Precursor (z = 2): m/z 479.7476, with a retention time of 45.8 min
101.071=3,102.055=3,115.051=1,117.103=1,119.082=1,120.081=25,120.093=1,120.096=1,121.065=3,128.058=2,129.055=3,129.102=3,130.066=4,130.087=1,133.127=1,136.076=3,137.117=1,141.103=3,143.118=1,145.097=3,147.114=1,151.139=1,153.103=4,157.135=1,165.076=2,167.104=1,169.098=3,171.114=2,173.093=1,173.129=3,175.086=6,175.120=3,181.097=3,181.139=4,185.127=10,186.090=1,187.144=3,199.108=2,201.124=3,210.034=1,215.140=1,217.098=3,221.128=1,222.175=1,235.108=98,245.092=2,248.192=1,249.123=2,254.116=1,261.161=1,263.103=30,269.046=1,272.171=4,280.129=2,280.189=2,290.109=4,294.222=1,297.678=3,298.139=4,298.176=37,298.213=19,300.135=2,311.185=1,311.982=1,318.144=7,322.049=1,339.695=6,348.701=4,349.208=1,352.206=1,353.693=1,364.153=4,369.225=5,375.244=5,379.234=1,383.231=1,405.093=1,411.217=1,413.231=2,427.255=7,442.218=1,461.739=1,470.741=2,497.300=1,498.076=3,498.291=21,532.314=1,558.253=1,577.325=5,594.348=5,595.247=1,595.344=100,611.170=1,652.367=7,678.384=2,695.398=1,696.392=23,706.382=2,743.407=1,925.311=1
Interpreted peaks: {"185.127": "y_1", "298.213": "y_2", "427.255": "y_3", "498.291": "y_4", "595.344": "y_5", "298.176": "y_5 2+", "696.392": "y_6", "348.701": "y_6 2+", "263.103": "b_2", "364.153": "b_3", "678.384": "y_6-H2O", "339.695": "y_6-H2O 2+", "413.231": "y_7-H2O 2+", "245.092": "b_2-H2O", "235.108": "a_2", "470.741": "prec-H2O 2+", "141.103": "internal PA-CO", "169.098": "internal PA", "171.114": "internal TP-CO", "181.097": "internal TP-H2O", "199.108": "internal TP", "221.128": "internal FT-CO", "249.123": "internal FT", "280.129": "internal PAE-H2O", "298.139": "internal PAE", "102.055": "imm(E)", "120.081": "imm(F)"}
Candidates, best first:
1. DFTPAELR(+10.01), very strong, 99%
Calculated mass: 957.4795 Da
Explained intensity: 72%
Backbone bonds with an ion: 6 of 7
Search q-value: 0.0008
Protein match: Membrane-associated progesterone receptor component 1 (PGRMC1, O00264)
Taxon: Homo sapiens
Neutral mass: 957.481 Da
Order not shown by the fragments: D1-F2

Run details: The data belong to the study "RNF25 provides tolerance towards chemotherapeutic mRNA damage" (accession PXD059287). The biological material was derived from Homo sapiens. Sample details: strain: HAP1; material: cells; dose: 5 µM; time: 4 hours; extract: diGly (ubiquitin remnant) peptide enrichment. Digestion: trypsin. Spectra from Q Exactive Plus, fragmentation method HCD.